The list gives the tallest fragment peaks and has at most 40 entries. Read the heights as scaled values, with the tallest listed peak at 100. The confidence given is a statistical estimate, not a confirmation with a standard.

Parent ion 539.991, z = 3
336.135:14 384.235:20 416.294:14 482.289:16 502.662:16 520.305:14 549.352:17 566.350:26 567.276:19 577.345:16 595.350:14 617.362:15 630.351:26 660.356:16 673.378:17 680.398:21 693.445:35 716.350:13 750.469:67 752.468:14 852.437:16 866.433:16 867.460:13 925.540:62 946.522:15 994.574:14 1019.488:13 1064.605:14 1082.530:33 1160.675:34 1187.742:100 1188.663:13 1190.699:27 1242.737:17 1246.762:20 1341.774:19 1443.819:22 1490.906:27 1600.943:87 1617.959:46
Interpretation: QVRPIVGPFH[+57.0215]AVLK
Probability: 0.35
What each peak is:
336.135 14 ?
384.235 20 b3
416.294 14 ?
482.289 16 ?
502.662 16 ?
520.305 14 ?
549.352 17 ?
566.350 26 ?
567.276 19 ?
577.345 16 b5-NH3
595.350 14 ?
617.362 15 ?
630.351 26 b11 2+
660.356 16 ?
673.378 17 ?
680.398 21 ?
693.445 35 b6
716.350 13 ?
750.469 67 b7
752.468 14 ?
852.437 16 ?
866.433 16 ?
867.460 13 ?
925.540 62 y8
946.522 15 ?
994.574 14 b9
1019.488 13 ?
1064.605 14 ?
1082.530 33 ?
1160.675 34 a10
1187.742 100 ?
1188.663 13 b10
1190.699 27 ?
1242.737 17 ?
1246.762 20 ?
1341.774 19 ?
1443.819 22 ?
1490.906 27 ?
1600.943 87 ?
1617.959 46 p

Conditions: Taxonomy: Homo sapiens. Leaflet tissue homogenised in T-PER with protease inhibitors, acetone precipitation, urea, DTT/iodoacetamide, trypsin digestion, C18 ZipTip desalting; nanoUHPLC C18 (Bruker Fifteen column), timsTOF Pro DDA-PASEF, positive mode. Digested with trypsin.